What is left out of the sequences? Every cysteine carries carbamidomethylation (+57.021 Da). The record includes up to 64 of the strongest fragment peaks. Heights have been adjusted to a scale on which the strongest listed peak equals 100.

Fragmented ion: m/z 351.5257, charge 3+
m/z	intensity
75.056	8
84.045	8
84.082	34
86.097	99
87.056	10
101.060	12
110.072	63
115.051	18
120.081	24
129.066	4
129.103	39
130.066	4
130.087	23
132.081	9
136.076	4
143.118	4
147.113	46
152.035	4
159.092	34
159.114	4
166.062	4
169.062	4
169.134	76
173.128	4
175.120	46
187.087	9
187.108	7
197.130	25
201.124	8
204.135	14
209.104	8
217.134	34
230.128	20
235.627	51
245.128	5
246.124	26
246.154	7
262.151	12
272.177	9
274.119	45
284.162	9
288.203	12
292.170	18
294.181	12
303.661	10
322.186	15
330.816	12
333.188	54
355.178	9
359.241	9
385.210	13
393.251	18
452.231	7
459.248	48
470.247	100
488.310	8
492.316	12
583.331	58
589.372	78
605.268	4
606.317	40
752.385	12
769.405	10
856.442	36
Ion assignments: y1 +R 175.120, y2 +S 262.151, y3 +A 333.188, y4²⁺ +H 235.627, y5²⁺ +I 292.170, y6 +W 769.405, y6²⁺ 385.210, y7 +S 856.442, b2 +PV 197.130, b3 +S 284.162, b4 +W 470.247, b5 +I 583.331, y2-NH3 245.128, y6-NH3 752.385, b4-H2O 452.231, a2 169.134, VS-CO internal 159.114, VS internal 187.108, HA internal 209.104, SW-CO internal 246.124, SW internal 274.119, IHA internal 322.186, imm(L/I) 86.097, imm(H) 110.072, imm(W) 159.092
Matches:
#1 PVSWIHASR: very strong
Modified residues: none | Theoretical neutral mass: 1051.5563 Da | Backbone bonds with an ion: 7 of 8 | Protein match: nitric oxide dioxygenase (SMACR_05696, A0A8S8ZP45) | Measured neutral mass: 1051.555 Da

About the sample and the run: The origin of the sample is Sordaria macrospora. Recorded for this sample: material: mycelium; medium: Sordaria Westergaard's medium with 50 nM biotin and 40 mg/L arginine; time: 4 days growth; treatment: biotin boost 10 µM, 30 min; extract: biotin affinity purification (Strep-Tactin). Digestion was done with trypsin. Source instrument: Q Exactive HF. Fragment m/z values are singly charged equivalents where a charge could be assigned, and as recorded otherwise.